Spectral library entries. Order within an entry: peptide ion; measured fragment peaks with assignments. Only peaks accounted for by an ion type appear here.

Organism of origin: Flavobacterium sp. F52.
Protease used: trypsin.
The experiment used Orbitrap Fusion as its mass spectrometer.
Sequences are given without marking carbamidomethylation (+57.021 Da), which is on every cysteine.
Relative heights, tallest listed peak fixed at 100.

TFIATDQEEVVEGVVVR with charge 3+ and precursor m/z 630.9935
(362.205 13)(b3) (373.253 15)(y3) (529.343 51)(y5)
(640.375 6)(y6-H2O) (649.321 5)(b6) (658.387 100)(y6)
(757.452 60)(y7) (777.368 6)(b7) (821.937 11)(y15++)
(856.520 22)(y8) (985.579 5)(y9) (1035.463 12)(b9)
(1134.540 4)(b10)
Confidence in the match: 0.99